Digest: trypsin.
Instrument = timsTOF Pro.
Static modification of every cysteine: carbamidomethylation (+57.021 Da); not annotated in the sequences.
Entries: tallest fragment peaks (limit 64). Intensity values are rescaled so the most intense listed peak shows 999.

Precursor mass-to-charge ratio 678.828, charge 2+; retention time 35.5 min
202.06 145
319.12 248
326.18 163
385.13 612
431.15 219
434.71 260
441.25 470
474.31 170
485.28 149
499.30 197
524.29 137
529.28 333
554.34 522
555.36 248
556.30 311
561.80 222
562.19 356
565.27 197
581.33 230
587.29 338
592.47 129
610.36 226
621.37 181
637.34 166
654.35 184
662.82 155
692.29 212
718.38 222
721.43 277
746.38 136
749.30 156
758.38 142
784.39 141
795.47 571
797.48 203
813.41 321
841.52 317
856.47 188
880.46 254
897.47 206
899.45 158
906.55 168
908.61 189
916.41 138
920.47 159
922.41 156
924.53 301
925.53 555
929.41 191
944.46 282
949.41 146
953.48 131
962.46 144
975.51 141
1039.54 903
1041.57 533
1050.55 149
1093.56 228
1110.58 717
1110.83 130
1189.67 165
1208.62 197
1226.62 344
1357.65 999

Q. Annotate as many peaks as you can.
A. 441.25 y_3 | 554.34 y_4 | 795.47 y_6 | 924.53 y_7 | 1039.54 y_8 | 1110.58 y_9 | 562.19 b_5 | 916.41 b_8 | 1093.56 y_9-NH3

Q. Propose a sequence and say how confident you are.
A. MDADELQLFFK
Confidence: 99%
Alternative assignments: none

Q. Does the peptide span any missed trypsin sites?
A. None were missed.